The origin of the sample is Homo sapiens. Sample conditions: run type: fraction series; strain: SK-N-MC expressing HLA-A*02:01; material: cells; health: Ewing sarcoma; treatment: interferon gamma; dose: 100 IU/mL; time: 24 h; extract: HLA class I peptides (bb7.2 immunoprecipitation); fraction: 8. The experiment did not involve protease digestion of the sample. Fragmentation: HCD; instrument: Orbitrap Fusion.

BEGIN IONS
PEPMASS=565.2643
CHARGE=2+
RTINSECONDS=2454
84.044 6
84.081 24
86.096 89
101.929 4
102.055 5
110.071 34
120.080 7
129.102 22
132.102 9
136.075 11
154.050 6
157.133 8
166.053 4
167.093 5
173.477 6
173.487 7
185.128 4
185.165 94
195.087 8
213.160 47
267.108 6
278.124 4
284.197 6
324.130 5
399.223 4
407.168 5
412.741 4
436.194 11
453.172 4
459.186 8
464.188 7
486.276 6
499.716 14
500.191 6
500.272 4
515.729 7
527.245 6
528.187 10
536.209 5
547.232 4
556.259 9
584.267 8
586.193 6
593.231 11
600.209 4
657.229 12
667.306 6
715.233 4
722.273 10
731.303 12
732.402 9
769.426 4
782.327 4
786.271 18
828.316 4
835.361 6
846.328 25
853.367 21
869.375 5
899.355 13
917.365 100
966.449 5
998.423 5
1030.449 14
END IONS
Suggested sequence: VLADM(+15.99)GHEEL
How sure: 0.99
PTMs: oxidation on M5 | Formula: C47H76N12O18S | Error: +1.7 ppm | Intensity explained: 72% | Backbone bonds with an ion: 8 of 9 | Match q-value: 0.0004 | Species: Homo sapiens | Neutral mass: 1128.514 Da | Stretches of unproven order: H7-E8
Annotated peaks: 84.044 = imm E-H2O, 86.096 = imm L/I, 102.055 = imm E, 110.071 = imm H, 132.102 = y1, 157.133 = LA-CO internal, 167.093 = GH-CO internal, 185.128 = LA internal, 185.165 = a2, 195.087 = GH internal, 213.160 = b2, 267.108 = HE internal, 284.197 = b3, 324.130 = GHE internal, 399.223 = b4, 453.172 = GHEE internal, 459.186 = y8^2, 499.716 = b9^2, 515.729 = y9^2, 527.245 = y4, 556.259 = parent-H2O^2, 584.267 = y5, 667.306 = y6-CH4SO, 731.303 = y6, 782.327 = y7-CH4SO, 828.316 = y7-H2O, 846.328 = y7, 853.367 = y8-CH4SO, 869.375 = b8, 899.355 = y8-H2O, 917.365 = y8, 966.449 = y9-CH4SO, 998.423 = b9, 1030.449 = y9